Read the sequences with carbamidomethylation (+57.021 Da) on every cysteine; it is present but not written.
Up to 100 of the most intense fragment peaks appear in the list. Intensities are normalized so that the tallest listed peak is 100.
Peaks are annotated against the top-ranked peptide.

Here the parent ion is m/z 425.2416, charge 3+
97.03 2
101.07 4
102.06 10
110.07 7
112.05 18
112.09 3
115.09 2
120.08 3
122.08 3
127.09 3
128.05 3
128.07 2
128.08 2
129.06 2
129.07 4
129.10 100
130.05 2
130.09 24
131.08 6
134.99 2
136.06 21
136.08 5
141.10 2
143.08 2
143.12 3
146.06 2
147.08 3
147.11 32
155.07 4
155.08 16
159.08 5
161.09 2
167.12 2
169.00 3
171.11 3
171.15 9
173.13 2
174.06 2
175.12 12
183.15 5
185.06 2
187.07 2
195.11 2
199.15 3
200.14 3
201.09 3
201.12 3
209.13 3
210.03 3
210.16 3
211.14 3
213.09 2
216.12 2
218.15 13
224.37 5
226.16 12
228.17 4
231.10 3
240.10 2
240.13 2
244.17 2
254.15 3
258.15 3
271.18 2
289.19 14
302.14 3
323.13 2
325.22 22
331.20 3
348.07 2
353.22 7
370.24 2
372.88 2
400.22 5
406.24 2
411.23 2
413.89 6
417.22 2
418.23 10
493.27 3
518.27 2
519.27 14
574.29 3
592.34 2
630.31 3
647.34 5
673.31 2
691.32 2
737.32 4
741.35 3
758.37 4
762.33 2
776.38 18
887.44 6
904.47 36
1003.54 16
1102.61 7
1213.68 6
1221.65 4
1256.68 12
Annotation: {"y1": 147.11, "y2": 218.15, "y3": 289.19, "y4": 418.23, "y5": 519.27, "y6": 647.34, "y7": 776.38, "y8": 904.47, "y9": 1003.54, "y10": 1102.61, "b2": 271.18, "b3": 370.24, "b8++": 493.27, "y1-H2O": 129.10, "y1-NH3": 130.09, "y2-H2O": 200.14, "y2-NH3": 201.12, "y4-H2O": 400.22, "y6-NH3": 630.31, "y7-H2O": 758.37, "y8-NH3": 887.44, "b2-NH3": 254.15, "b2-H2O++": 127.09, "b3-NH3": 353.22, "int. TEA": 302.14, "imm(Q)": 101.07, "imm(E)": 102.06}
Best match: (+43.01)-KVVKEQTEAAK - strong, 90%
Modifications: carbamylation on the N-terminus; Theoretical neutral mass: 1272.7038 Da; Intensity explained: 53%; Bond coverage: 10 of 10; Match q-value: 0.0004; Neutral mass: 1272.703 Da

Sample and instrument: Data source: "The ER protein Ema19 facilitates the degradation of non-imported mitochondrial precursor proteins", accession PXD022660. Species in the dataset: Chlamydomonas reinhardtii and Saccharomyces cerevisiae. Experimental condition: material: cell lysate; medium: full medium with 2% glucose; extract: GFP-Trap co-immunoprecipitation, on-bead tryptic digest. Digest: trypsin. Instrument | Q Exactive HF. Note that fragments of known charge are reported as if singly charged.